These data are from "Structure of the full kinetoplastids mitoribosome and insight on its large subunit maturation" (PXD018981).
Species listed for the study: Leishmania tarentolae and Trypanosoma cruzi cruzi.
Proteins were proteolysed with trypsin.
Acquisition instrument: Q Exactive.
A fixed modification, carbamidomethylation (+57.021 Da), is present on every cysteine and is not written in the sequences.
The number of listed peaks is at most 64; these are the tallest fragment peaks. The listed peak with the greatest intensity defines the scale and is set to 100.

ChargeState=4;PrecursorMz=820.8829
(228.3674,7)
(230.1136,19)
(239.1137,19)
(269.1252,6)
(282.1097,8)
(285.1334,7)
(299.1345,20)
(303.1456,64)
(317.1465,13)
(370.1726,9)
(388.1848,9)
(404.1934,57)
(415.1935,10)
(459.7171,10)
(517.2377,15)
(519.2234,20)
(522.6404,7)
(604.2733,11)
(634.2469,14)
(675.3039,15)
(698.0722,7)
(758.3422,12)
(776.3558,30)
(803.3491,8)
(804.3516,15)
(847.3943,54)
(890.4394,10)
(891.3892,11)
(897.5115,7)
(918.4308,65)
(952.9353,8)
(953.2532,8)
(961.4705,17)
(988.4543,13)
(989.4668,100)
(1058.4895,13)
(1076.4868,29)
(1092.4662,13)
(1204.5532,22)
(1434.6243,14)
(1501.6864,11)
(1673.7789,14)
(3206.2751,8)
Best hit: SGRSESATAAASQTAGISGRPSSAGGSSGLDDTHF [99%]
Molecular formula: C131H210N44O55 | Monoisotopic mass: 3279.4988 Da | Precursor mass error: +1.1 ppm | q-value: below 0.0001 | From protein: Uncharacterized protein (LtaPh_1507700, A0A640KDV4) | Position in protein: 621-655 | Precursor neutral mass: 3279.502 Da
Annotated peaks: b11 at 989.4668, b10 at 918.4308, y2 at 303.1456, y3 at 404.1934, b9 at 847.3943, b8 at 776.3558, b12 at 1076.4868, b13 at 1204.5532, y4 at 519.2234, SQT-H2O internal at 299.1345, TH internal at 239.1137, QT internal at 230.1136, a11 at 961.4705, b5 at 517.2377, y7 at 804.3516, b7 at 675.3039, y5 at 634.2469, b19-NH3 at 1673.7789, y15 at 1434.6243, SQT internal at 317.1465, y21(2+) at 988.4543, b12-H2O at 1058.4895, y11 at 1092.4662, b8-H2O at 758.3422, y8 at 891.3892, b6 at 604.2733, b10(2+) at 459.7171, b9-H2O(2+) at 415.1935, a10 at 890.4394, ASQT internal at 388.1848, y20(2+) at 952.9353, y2-H2O at 285.1334